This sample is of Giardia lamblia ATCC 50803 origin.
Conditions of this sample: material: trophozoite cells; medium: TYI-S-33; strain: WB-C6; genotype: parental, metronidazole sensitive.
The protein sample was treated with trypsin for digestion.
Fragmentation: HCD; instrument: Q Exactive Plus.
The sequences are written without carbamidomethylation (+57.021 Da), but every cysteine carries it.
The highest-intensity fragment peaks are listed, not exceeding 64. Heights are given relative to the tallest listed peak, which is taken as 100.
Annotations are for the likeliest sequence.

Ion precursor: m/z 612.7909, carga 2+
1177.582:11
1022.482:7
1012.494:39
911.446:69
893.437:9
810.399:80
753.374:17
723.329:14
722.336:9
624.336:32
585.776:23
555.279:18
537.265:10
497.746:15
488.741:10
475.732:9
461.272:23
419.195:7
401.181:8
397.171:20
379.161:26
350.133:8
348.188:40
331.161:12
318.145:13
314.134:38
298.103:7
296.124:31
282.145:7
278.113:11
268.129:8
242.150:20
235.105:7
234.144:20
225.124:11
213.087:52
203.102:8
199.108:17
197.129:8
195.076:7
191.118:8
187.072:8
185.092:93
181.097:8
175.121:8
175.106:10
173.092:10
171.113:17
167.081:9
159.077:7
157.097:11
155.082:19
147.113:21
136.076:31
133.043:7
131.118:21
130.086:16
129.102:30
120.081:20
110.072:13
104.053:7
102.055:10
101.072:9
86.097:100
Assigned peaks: L/I immonium = 86.097, E immonium = 102.055, y1-H2O = 129.102, y1-NH3 = 130.086, Y immonium = 136.076, y1 = 147.113, TG internal = 159.077, PT-CO internal = 171.113, TT-CO internal = 175.106, PT-H2O internal = 181.097, a2 = 185.092, GE internal = 187.072, b2-H2O = 195.076, PT internal = 199.108, TT internal = 203.102, b2 = 213.087, y2 = 234.144, b3-H2O = 296.124, b3 = 314.134, y3-NH3 = 331.161, y3 = 348.188, GEY internal = 350.133, b4-H2O = 397.171, y4 = 461.272, y9-H2O++ = 497.746, y10++ = 555.279, y5 = 624.336, y6 = 753.374, y7 = 810.399, y8-H2O = 893.437, y8 = 911.446, y9 = 1012.494
Likeliest peptide: DPTTGEYLNSK
Match confidence: confident
Theoretical neutral mass: 1223.5670 Da
Precursor mass error: +0.2 ppm
Cleavages seen: 10 of 10
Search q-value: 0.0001
Source protein: phosphoenolpyruvate carboxykinase (GTP) (GL50803_0010623, A8B1Z3)
Taxon: Giardia intestinalis
Measured neutral mass: 1223.567 Da
Residues the ladder does not order: none